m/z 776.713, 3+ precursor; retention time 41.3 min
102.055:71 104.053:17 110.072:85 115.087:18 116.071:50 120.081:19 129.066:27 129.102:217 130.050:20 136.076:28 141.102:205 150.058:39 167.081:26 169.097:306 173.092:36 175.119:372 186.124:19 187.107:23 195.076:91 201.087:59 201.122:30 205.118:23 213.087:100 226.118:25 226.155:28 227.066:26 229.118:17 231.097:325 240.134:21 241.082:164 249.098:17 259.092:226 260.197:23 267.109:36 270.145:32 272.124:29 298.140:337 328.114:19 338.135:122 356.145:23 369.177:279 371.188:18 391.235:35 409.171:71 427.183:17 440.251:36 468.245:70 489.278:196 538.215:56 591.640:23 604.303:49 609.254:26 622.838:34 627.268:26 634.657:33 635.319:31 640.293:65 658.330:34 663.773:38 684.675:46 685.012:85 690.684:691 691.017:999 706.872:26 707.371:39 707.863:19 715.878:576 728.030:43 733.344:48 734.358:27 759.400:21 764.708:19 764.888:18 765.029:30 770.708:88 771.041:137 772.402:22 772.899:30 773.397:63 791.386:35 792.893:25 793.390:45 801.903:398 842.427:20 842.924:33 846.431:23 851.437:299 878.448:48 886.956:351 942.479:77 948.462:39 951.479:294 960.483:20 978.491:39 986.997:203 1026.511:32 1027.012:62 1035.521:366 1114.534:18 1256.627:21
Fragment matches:
- y1, 175.119
- y4, 489.278
- y5, 604.303
- y6, 733.344
- y7, 846.431
- y8, 960.483
- y10^2+, 622.838
- y11^2+, 715.878
- y12^2+, 773.397
- y13^2+, 801.903
- y14^2+, 851.437
- y15^2+, 886.956
- y16^2+, 951.479
- y17^2+, 986.997
- y17^3+, 658.330
- y18^2+, 1035.521
- y18^3+, 690.684
- b2, 259.092
- b3, 356.145
- b4, 427.183
- b6, 627.268
- y11-18^2+, 706.872
- y11-17^2+, 707.371
- y13-18^2+, 792.893
- y13-17^2+, 793.390
- y14-18^2+, 842.427
- y14-17^2+, 842.924
- y15-17^2+, 878.448
- y17-17^2+, 978.491
- y18-18^2+, 1026.511
- y18-17^2+, 1027.012
- b2-18, 241.082
- b3-18, 338.135
- b4-18, 409.171
- b5-18, 538.215
- b6-18, 609.254
- a1, 102.055
- a2, 231.097
- parent-18^3+, 770.708
- parent-17^3+, 771.041
- PA-28 internal, 141.102
- PA internal, 169.097
- AE-28 internal, 173.092
- AE internal, 201.087
- AEA internal, 272.124
- EPA internal, 298.140
- PAEA internal, 369.177
- PAEAV internal, 468.245
- y18^3+ iso1, 691.017
ID: EEPAEAVGDWRKNIEDKADR
Match confidence: confident
Formula: C98H154N30O36
Bonds covered: 15 of 19
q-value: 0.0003
Protein match: Troponin I (B9VJM2)
Neutral mass: 2327.117 Da
Stretches of unproven order: R11-K12, K17-D19

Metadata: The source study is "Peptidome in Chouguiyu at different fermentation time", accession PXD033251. Biological source: Siniperca chuatsi. Sample conditions: material: fermented fish (Chouguiyu); treatment: spontaneous fermentation; time: 8 days fermentation; extract: peptide extract (0.01 M HCl, ethanol deproteinised). Digestion enzyme: none used. MS/MS on Q Exactive HF, fragmentation by HCD.